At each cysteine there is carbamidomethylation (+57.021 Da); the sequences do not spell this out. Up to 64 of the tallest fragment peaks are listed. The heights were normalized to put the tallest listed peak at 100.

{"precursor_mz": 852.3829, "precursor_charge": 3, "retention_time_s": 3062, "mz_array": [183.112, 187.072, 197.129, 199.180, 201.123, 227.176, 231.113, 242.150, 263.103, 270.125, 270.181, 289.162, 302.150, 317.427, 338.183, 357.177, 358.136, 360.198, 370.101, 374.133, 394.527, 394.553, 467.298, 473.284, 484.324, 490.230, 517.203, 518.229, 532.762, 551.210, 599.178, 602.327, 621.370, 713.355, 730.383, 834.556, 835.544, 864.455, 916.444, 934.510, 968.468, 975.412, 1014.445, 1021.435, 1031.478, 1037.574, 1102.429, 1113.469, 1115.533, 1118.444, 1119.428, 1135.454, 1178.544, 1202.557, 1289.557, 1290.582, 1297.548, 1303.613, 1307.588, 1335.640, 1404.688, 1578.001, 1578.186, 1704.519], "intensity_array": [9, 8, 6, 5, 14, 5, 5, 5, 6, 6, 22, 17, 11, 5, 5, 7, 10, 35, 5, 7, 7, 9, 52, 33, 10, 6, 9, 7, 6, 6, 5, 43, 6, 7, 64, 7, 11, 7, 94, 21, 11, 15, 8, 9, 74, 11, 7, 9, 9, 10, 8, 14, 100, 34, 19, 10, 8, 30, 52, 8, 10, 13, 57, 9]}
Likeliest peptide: LSGNYENNENIEFDGEQELANR - 99%
Molecular formula: C106H159N31O43
Theoretical neutral mass: 2554.1208 Da
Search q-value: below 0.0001
Observed mass: 2554.127 Da
Residues the ladder does not order: L1-S2, G3-E9, G15-E16, N21-R22
Identified fragments: y2 (289.162), y3 (360.198), y4 (473.284), y5 (602.327), y6 (730.383), y8 (916.444), y9 (1031.478), y10 (1178.544), y11 (1307.588), b2 (201.123), b9 (1021.435), b10 (1135.454), y6-NH3 (713.355), y6-NH3(2+) (357.177), y9-NH3 (1014.445), b2-H2O (183.112), b5-NH3 (518.229), b10-NH3 (1118.444), int(GE) (187.072), int(FD) (263.103), int(ENN) (358.136)

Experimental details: Taxon: Schistosoma mansoni. Sample conditions: material: esophageal fragment; time: adult, 45 days after mouse infection. Protease used: trypsin.